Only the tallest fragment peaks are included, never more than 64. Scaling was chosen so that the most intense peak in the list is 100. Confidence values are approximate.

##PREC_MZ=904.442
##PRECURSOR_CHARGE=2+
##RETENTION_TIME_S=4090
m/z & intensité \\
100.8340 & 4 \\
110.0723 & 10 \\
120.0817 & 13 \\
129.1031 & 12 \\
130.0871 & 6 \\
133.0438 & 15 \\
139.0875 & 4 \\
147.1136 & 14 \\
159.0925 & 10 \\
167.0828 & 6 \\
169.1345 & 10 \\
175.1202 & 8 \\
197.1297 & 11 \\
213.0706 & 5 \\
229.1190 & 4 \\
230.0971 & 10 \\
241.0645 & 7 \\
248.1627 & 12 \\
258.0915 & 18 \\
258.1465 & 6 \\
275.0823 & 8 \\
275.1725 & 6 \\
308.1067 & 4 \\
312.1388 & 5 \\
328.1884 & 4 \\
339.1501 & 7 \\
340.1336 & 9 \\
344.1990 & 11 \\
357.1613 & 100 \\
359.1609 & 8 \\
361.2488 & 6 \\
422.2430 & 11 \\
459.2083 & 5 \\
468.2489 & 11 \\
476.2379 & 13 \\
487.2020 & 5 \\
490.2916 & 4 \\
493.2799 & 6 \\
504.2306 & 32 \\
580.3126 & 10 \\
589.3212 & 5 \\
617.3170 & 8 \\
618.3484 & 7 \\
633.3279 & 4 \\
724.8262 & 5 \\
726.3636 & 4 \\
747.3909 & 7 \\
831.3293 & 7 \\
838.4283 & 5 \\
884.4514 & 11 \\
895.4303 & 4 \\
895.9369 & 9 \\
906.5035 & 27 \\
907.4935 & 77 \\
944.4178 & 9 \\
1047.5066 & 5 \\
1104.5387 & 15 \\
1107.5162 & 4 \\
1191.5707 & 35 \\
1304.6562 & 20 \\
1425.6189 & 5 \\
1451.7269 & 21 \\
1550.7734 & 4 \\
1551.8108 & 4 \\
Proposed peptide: C[Carbamidomethyl]PVFISGYHEQELTK, probability 99%
PTMs: carbamidomethylation on C1; Molecular formula: C81H122N20O25S; Calculated mass: 1806.8611 Da; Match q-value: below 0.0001; Organism: Candida albicans; Neutral mass: 1806.869 Da
Interpreted peaks:
b3 357.1613
y10 1191.5707
b4 504.2306
y12 1451.7269
y11 1304.6562
b2 258.0915
y9 1104.5387
a1 133.0438
y1 147.1136
immonium F 120.0817
a4 476.2379
y1-H2O 129.1031
y2 248.1627
int(PV) 197.1297
y7 884.4514
int(PVF) 344.1990
immonium H 110.0723
a2 230.0971
int(PV-CO) 169.1345
p-NH3 2+ 895.9369
b5 617.3170
y6 747.3909
b3-H2O 339.1501
y5 618.3484
y1-NH3 130.0871
int(ISG) 258.1465
y3 361.2488
a5 589.3212
y8 1047.5066
y12 2+ 726.3636
p-H2O 2+ 895.4303
y4 490.2916

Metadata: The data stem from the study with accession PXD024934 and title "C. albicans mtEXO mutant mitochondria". The sample was prepared from Candida albicans. Experimental condition: material: isolated mitochondria; extract: FASP trypsin digest. The protease used was trypsin. The fragmentation method was HCD, and the measurements were made on LTQ Orbitrap Elite.